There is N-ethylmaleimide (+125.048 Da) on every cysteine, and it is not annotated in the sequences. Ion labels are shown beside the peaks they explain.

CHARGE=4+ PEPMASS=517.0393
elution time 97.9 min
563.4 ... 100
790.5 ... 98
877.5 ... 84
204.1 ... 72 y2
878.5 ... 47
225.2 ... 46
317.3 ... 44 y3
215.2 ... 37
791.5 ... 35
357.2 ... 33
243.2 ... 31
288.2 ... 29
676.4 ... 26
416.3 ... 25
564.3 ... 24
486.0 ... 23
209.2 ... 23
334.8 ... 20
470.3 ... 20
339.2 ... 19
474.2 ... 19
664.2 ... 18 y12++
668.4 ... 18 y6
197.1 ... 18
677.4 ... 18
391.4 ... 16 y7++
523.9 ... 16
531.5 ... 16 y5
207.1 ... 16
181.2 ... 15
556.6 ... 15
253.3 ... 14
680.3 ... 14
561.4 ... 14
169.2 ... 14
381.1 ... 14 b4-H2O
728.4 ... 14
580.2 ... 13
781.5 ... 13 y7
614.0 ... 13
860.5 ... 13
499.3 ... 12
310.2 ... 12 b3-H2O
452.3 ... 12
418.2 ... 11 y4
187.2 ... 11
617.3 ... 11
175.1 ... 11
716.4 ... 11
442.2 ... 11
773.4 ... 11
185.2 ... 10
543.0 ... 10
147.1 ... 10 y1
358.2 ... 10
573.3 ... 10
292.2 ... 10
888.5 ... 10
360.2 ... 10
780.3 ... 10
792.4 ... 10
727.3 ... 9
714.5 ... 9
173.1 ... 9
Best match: EPTAVLKDEAMVLHLTLGK (high)
Mass error: -0.4 ppm
Matched intensity: 18%
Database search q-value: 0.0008
Source protein: HEAT repeat-containing protein 1 (HEATR1, Q9H583)
Protein positions: 1048-1066
Protein's organism: Homo sapiens
Residues whose order the peaks leave open: E1-K7, D8-V12

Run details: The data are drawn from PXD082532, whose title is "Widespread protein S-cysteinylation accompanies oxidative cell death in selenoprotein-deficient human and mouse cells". The study's record names Homo sapiens and Mus musculus. Sample details: extract: in-gel tryptic digest. enzyme=trypsin. Which instrument and fragmentation? Orbitrap Fusion Lumos and HCD. Expect fragment mass errors of up to 0.5 m/z.